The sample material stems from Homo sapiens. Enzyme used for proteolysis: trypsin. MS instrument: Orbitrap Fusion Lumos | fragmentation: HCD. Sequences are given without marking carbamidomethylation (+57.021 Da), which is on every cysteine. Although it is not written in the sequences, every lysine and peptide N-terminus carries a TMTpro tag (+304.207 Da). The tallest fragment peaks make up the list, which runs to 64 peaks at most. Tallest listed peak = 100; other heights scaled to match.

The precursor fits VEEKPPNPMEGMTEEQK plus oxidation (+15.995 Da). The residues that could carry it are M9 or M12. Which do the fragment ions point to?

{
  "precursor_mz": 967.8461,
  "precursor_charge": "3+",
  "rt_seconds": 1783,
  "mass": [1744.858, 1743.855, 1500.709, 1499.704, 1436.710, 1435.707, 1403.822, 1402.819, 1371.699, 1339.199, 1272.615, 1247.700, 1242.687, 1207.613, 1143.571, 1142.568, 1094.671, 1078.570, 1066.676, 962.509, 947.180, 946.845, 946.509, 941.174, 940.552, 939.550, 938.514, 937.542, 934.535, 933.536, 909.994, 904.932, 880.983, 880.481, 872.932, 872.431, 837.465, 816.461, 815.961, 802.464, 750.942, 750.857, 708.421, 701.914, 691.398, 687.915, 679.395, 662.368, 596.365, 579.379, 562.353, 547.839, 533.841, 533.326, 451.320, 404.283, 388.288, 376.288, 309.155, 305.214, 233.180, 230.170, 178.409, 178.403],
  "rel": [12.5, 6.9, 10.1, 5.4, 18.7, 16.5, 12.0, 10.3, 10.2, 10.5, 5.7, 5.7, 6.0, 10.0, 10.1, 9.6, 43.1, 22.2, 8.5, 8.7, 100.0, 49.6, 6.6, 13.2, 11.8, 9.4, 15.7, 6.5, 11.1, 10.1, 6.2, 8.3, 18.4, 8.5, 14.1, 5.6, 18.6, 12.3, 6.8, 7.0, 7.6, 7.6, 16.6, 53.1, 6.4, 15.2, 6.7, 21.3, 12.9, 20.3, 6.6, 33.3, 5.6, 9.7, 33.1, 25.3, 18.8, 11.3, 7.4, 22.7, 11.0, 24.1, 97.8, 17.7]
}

Compatible with b9²⁺ at 815.961, b10²⁺ at 880.481 and y7 at 1142.568: M12. Not compatible: M9. The modification is located at M12, i.e. VEEKPPNPMEGM[Oxidation]TEEQK.

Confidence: 0.99
Interpreted peaks:
305.214 → whole tag
309.155 → PPN internal
376.288 → a1
404.283 → b1
451.320 → y1
533.326 → b2
547.839 → b4²⁺
562.353 → y2-NH3
579.379 → y2
596.365 → b5²⁺
662.368 → b3
691.398 → y3-NH3
701.914 → b7²⁺
708.421 → y3
815.961 → b9²⁺
816.461 → b9²⁺ M+1
837.465 → y4
880.481 → b10²⁺
938.514 → y5
946.509 → precursor-CH4SO³⁺
1066.676 → a4
1078.570 → y7-CH4SO
1094.671 → b4
1142.568 → y7
1143.571 → y7 M+1
1207.613 → y8-CH4SO
1402.819 → b7
1403.822 → b7 M+1
1435.707 → y10-CH4SO
1436.710 → y10-CH4SO M+1
1499.704 → y10
1743.855 → y13-CH4SO
1744.858 → y13-CH4SO M+1